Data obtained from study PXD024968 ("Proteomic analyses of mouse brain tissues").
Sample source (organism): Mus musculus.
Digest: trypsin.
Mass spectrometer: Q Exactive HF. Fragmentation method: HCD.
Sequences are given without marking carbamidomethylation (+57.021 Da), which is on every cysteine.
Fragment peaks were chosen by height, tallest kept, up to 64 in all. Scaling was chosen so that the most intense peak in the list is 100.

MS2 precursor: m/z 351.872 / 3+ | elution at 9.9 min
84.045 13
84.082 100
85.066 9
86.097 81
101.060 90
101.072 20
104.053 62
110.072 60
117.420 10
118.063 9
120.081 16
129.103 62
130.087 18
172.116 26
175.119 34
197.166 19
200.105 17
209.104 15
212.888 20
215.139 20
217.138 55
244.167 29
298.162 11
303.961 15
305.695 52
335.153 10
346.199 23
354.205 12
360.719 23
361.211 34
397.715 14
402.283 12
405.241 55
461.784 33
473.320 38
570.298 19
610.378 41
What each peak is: immonium Q-NH3 (84.045), immonium K-NH3 (84.082), immonium L/I (86.097), immonium Q (101.072), immonium M (104.053), immonium H (110.072), y1 (175.119), internal AQ (200.105), internal HA (209.104), a2 (217.138), b3-H2O (298.162), y5++ (305.695), parent-NH3+++ (346.199), y6-NH3++ (361.211), y3 (402.283), y7++ (405.241), y8++ (461.784), y4 (473.320), y5 (610.378)
Best hit: MLAQHAVKR - 99%
PTMs: none
Elemental formula: C45H80N16O11S
Intensity explained: 64%
Bond coverage: 6 of 8
Species: Mus musculus
Neutral mass: 1052.594 Da
Order not shown by the fragments: A3-Q4, V7-K8